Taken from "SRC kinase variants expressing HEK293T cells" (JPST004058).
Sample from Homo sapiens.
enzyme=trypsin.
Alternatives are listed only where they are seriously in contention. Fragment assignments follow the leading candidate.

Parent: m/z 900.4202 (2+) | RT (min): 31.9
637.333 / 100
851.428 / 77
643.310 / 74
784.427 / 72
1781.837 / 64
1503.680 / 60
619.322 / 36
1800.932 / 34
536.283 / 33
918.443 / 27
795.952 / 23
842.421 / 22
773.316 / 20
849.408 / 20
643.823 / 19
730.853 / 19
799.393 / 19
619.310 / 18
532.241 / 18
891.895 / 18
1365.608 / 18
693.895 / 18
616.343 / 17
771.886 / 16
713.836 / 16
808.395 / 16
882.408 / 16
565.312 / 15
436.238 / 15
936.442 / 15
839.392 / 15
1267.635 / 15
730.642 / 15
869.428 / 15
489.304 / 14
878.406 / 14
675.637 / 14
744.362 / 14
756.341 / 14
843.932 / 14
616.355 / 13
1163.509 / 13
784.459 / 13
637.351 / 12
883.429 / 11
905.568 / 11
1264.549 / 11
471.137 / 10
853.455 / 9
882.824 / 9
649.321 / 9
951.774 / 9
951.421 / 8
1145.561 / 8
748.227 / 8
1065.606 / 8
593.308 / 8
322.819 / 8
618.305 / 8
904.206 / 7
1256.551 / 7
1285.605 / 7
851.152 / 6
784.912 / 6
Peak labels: 616.343 (y5); 784.427 (y7 +PA); 951.421 (y8 +S[+79.9663]); 1163.509 (y10 +PD); 1264.549 (y11 +T); 1365.608 (y12 +T); 536.283 (b5); 637.333 (b6 +T); 849.408 (b8 +PD); 853.455 (y8-H3PO4); 1267.635 (y12-H3PO4); 619.322 (b6-H2O); 918.443 (b9-H3PO4); 1285.605 (b13-H3PO4); 643.310 (b13-H3PO4++); 851.428 (parent-H3PO4++); 891.895 (parent-NH3++)
Best hit: [+42.0106]-AALHTTPDS[+79.9663]PAAQLER [very likely, 90%]
Modifications: acetylation on the N-terminus and phosphorylation on S9 | Precursor mass error: +0.4 ppm | Intensity explained: 43% | Cleavages seen: 6 of 15 | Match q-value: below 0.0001 | Source protein: Zinc finger protein 316 (ZNF316, A6NFI3) | Position in protein: 2-17 | Taxon: Homo sapiens | Measured neutral mass: 1798.826 Da | Order not fixed by the main ion series: A1-H4, P7-D8, P10-A11, A12-R16